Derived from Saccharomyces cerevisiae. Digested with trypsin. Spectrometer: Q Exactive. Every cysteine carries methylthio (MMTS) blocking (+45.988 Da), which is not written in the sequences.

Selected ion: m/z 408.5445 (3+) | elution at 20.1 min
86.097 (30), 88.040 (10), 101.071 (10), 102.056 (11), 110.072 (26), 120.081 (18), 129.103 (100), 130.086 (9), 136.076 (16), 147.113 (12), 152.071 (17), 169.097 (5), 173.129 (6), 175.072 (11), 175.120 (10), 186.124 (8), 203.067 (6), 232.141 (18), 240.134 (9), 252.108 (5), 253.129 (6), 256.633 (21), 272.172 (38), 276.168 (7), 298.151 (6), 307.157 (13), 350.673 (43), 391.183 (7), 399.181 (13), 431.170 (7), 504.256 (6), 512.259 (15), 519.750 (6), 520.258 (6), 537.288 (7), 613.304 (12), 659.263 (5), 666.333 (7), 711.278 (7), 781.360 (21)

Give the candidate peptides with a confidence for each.
* GKGSIDEQHPR [almost certain]

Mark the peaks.
imm L/I 86.097, imm D 88.040, imm Q 101.071, imm E 102.056, imm H 110.072, b2-NH3 169.097, y1 175.120, b2 186.124, y2 272.172, y6++ 391.183, y9++ 519.750, y4-NH3 520.258, y4 537.288, y5 666.333, y6 781.360

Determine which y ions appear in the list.
y1, y2, y4, y5, y6 and y9.

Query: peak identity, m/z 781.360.
m/z: 781.360 | Ion: y6 | Description: the last 6 residues (DEQHPR), charge 1+

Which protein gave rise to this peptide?
Pyruvate decarboxylase isozyme 3 (PDC6, P26263), residues 248 to 258; it is shared, with other genes numbering 1.

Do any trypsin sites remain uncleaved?
The number of missed sites is 1: after K2.